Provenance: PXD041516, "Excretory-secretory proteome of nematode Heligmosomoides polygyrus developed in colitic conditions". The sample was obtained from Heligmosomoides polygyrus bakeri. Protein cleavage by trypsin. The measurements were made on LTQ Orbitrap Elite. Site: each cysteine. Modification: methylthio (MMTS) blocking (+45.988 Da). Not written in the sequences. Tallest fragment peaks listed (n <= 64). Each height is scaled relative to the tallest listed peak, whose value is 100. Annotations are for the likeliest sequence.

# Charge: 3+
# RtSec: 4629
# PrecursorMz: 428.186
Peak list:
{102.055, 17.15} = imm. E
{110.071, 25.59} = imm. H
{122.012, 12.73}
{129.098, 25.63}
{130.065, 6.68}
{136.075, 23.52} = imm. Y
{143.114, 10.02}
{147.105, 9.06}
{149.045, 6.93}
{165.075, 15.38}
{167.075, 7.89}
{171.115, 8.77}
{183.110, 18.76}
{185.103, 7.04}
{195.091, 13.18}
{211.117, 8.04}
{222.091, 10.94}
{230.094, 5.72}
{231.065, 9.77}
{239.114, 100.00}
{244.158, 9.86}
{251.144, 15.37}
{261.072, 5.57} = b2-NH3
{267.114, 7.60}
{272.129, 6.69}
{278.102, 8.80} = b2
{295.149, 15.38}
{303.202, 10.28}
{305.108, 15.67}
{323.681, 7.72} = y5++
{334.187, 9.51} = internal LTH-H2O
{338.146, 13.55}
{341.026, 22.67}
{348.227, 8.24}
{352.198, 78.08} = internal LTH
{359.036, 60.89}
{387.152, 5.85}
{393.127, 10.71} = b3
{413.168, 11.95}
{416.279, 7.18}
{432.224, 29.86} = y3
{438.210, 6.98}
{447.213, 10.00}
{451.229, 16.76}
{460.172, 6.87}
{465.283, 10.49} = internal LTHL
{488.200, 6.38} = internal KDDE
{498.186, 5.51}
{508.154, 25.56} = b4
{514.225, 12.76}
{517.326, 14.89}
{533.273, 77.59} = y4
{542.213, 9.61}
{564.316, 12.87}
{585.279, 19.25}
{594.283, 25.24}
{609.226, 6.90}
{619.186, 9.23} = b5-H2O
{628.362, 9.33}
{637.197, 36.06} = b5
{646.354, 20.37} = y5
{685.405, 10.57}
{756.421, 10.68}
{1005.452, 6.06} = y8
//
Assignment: CKDDELTHLY
Estimated confidence: 0.99
Runners-up: nothing close
Modifications: only the fixed ones; Elemental formula: C54H83N13O19S2; Matched intensity: 38%; Cleavages seen: 6 of 9; Observed mass: 1281.536 Da; Cleavage: one end was not made by the enzyme